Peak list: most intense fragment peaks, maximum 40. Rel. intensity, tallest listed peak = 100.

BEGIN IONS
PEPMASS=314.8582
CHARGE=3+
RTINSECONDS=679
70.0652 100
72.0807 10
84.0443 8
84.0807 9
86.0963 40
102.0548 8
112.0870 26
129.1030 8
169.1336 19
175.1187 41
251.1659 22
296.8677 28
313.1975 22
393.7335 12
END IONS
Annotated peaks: y1 (175.1187), y4 2+ (251.1659), y7 2+ (393.7335), b3 (313.1975), imm(V) (72.0807), imm(E-H2O) (84.0443), imm(L/I) (86.0963), imm(E) (102.0548), imm(R-NH3) (112.0870)
Proposed sequence: RVGEGLRR - 99%
Elemental formula: C38H71N17O11; Explained intensity: 54%; Bond coverage: 4 of 7; Measured neutral mass: 941.553 Da; Order taken from the database: V2-G3, G5-R7

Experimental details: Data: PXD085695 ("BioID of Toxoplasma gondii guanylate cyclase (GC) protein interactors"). The sample was obtained from Toxoplasma gondii RH. The study looks for proteins that interact with the Toxoplasma gondii guanylate cyclase (GC) complex using BioID proximity labeling. Tachyzoites expressing endogenously tagged GC-BirA-3HA and parental untagged tachyzoites were labeled with biotin, and biotinylated proteins were captured on streptavidin beads and identified by LC-MS/MS, with two biological replicates per line. Conditions of this sample: strain: RH; material: tachyzoites (purified from human foreskin fibroblasts); treatment: biotin 160 µM; time: 18 h; medium: D10 medium on human foreskin fibroblasts; extract: streptavidin pull-down of biotinylated proteins, on-bead trypsin digest. Proteolytic enzyme: trypsin. For these measurements the instrument was Q Exactive.